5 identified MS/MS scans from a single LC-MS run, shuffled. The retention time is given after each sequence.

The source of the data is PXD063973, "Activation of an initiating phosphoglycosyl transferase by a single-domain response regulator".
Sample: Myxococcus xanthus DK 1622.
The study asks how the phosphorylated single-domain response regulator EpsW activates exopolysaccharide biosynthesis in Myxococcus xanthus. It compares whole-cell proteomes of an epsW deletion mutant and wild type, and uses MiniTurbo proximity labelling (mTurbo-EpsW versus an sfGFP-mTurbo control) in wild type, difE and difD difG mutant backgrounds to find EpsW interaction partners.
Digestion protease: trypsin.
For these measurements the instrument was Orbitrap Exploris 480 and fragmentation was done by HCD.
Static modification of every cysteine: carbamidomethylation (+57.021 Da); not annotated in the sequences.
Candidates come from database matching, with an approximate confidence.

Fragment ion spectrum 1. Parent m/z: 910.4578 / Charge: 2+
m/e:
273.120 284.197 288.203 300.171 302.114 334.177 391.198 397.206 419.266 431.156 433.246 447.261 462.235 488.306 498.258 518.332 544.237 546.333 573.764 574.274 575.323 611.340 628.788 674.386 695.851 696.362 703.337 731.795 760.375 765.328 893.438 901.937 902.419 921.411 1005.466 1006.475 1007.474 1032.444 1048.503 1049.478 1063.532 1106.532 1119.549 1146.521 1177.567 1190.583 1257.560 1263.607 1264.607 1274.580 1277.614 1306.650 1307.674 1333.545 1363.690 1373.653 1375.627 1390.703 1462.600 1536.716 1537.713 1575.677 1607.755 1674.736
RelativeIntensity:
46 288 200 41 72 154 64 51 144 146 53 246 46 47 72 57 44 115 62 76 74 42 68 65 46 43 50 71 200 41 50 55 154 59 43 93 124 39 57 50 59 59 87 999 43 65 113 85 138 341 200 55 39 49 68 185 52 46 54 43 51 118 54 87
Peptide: LVAYVQPQSMENGDLR - very strong
Marked peaks: y2 288.203, y6 703.337, y8 921.411, y9 1049.478, y10 1146.521, y10++ 573.764, y11 1274.580, y12 1373.653, y13 1536.716, y14 1607.755, b3 284.197, b4 447.261, b5 546.333, b6 674.386, y9-NH3 1032.444, y11-NH3 1257.560, y11-H2O++ 628.788, a4 419.266, a5 518.332, p-NH3++ 901.937, VAY internal 334.177, YVQ internal 391.198, VAYV internal 433.246, AYVQ internal 462.235, y13 isotope 1537.713
Recorded at 24.1 min

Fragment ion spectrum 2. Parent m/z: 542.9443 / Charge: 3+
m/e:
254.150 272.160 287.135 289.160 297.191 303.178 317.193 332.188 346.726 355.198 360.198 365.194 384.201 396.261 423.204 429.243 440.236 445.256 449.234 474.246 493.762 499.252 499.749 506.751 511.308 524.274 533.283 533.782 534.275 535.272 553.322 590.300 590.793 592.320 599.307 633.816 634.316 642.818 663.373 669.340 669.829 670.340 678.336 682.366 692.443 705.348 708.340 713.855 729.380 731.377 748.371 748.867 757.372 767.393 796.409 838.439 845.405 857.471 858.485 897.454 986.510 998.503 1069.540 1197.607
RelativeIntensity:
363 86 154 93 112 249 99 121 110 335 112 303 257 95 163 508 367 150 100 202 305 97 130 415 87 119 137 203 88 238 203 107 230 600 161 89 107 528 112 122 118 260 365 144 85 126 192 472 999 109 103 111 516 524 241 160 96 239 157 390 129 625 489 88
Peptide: LSAASQATTNELHQR - very strong
Marked peaks: y2 303.178, y3 440.236, y4 553.322, y5 682.366, y6 796.409, y7 897.454, y7++ 449.234, y8 998.503, y8++ 499.749, y9 1069.540, y9++ 535.272, y10 1197.607, y10++ 599.307, y11++ 642.818, y12++ 678.336, y13++ 713.855, y14++ 757.372, b3 272.160, y3-NH3 423.204, y10-H2O++ 590.300, y10-NH3++ 590.793, y11-H2O++ 633.816, y12-H2O++ 669.340, y12-NH3++ 669.829, y13-NH3++ 705.348, y14-H2O++ 748.371, y14-NH3++ 748.867, b3-H2O 254.150, ASQ internal 287.135, y11-H2O++ isotope 634.316
Recorded at 12.6 min

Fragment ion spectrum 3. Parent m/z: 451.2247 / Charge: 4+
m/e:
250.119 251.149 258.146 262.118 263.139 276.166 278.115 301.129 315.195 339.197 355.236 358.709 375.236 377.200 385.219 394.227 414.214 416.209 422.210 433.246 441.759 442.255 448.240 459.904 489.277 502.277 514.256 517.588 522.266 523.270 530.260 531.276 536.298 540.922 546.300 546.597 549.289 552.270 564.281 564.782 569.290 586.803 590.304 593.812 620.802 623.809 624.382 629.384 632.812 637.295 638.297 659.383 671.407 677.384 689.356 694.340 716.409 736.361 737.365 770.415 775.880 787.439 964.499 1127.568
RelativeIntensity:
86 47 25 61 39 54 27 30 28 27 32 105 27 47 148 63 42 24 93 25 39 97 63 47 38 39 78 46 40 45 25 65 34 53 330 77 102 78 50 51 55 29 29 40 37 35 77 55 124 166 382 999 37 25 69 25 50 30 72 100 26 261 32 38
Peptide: FNYLHYTADKTATEK - very strong
Marked peaks: y3 377.200, y4 448.240, y5 549.289, y6 677.384, y6++ 339.197, y9 964.499, y10 1127.568, y10++ 564.281, y11++ 632.812, y11+++ 422.210, y12++ 689.356, y12+++ 459.904, y13+++ 514.256, y14+++ 552.270, b2 262.118, y2-H2O 258.146, y5-H2O 531.276, y11-H2O++ 623.809, YLH internal 414.214, y10++ isotope 564.782
Recorded at 17.2 min

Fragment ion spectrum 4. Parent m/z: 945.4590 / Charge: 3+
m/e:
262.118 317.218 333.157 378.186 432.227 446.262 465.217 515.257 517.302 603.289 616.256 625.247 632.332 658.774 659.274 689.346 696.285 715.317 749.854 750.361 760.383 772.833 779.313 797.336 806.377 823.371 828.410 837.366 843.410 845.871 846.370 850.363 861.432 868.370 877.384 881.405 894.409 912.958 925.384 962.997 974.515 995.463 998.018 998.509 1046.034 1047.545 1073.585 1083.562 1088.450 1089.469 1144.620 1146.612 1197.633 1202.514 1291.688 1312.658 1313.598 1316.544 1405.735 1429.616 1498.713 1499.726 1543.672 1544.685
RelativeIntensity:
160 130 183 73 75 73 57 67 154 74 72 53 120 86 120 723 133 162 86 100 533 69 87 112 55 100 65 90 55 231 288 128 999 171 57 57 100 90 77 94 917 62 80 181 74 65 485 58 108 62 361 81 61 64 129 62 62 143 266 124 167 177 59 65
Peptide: VMFSCATAGYNNINFAVITAGDAEAVK - very strong
Marked peaks: y3 317.218, y4 446.262, y5 517.302, y6 632.332, y7 689.346, y8 760.383, y9 861.432, y10 974.515, y11 1073.585, y12 1144.620, y13 1291.688, y14 1405.735, b3 378.186, b4 465.217, b5 625.247, b6 696.285, b7 797.336, b8 868.370, b9 925.384, b10 1088.450, b12 1316.544, b13 1429.616, b14 1543.672, b8-H2O 850.363, NF internal 262.118, NFA internal 333.157, NFAV internal 432.227, b14 isotope 1544.685
Recorded at 35.4 min

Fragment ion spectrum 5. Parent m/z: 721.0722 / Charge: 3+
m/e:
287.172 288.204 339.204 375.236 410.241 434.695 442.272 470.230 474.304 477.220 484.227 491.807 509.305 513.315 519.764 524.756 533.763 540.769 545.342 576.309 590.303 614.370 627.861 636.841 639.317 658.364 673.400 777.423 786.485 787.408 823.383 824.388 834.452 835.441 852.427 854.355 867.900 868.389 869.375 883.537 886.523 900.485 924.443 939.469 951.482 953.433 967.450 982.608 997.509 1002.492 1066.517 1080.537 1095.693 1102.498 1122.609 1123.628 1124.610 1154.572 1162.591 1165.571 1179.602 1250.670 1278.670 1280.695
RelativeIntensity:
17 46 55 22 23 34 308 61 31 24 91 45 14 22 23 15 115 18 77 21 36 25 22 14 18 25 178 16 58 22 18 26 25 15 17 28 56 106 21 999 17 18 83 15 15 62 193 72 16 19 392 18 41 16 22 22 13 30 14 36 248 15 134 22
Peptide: ISAETHNDVVLVPIQAVTVR - very strong
Marked peaks: y3 375.236, y4 474.304, y5 545.342, y6 673.400, y7 786.485, y8 883.537, y8++ 442.272, y9 982.608, y9++ 491.807, y10 1095.693, b6 639.317, b8 868.389, b8++ 434.695, b9 967.450, b9++ 484.227, b10 1066.517, b10++ 533.763, b11 1179.602, b11++ 590.303, b12 1278.670, b10-H2O++ 524.756, a12 1250.670, PIQ internal 339.204, PIQA internal 410.241, PIQAV internal 509.305
Recorded at 30.2 min